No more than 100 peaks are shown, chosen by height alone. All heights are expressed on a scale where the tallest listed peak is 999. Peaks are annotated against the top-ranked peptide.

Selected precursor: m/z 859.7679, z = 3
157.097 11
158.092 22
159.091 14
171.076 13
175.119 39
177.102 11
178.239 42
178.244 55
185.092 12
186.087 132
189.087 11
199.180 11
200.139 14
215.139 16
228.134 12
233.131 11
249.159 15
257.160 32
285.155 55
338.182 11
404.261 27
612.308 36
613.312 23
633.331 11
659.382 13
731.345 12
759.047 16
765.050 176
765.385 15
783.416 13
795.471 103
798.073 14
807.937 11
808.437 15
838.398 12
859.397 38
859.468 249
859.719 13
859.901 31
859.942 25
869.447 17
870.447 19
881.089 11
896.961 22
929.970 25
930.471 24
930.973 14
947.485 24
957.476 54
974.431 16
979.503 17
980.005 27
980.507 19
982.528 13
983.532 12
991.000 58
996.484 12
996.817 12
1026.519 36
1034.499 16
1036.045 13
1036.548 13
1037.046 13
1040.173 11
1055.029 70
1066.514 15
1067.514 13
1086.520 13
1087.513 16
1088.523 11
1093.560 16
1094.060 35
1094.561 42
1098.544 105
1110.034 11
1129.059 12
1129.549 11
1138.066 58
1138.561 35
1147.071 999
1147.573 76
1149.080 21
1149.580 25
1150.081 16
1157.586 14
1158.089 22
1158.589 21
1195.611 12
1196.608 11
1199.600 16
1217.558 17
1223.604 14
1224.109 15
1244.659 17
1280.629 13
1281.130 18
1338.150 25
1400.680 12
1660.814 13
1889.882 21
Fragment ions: 175.119 (y1 +R); 404.261 (y3 +KT); 633.331 (y5 +ND); 896.961 (y15^2+); 947.485 (y16^2+ +T); 991.000 (y17^2+ +S); 1026.519 (y18^2+ +A); 1055.029 (y19^2+ +G); 1098.544 (y20^2+ +S); 1147.071 (y21^2+ +P); 765.050 (y21^3+); 798.073 (y22^3+ +V); 186.087 (b2 +[+43.0058]-AA); 285.155 (b3 +V); 1087.513 (b21^2+); 1138.066 (y21-H2O^2+); 1223.604 (y23-NH3^2+); 158.092 (a2); 257.160 (a3); 157.097 (int PS-CO); 171.076 (int ST-H2O); 185.092 (int PS); 189.087 (int ST); 765.385 (y21^3+ isotope); 1138.561 (y21-H2O^2+ isotope); 1147.573 (y21^2+ isotope); 1224.109 (y23-NH3^2+ isotope)
ID: [+43.0058]-AAVPSGASTGIYEALELRDNDKTR (0.35); alternatively anything else (0.65)
Precursor neutral mass: 2576.282 Da

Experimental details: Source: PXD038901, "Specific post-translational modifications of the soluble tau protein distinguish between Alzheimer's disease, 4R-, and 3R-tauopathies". The sample material stems from Homo sapiens. Conditions of this sample: material: post mortem brain cortex. The sample was digested using trypsin. The fragmentation method was HCD, and the measurements were made on Orbitrap Fusion Lumos.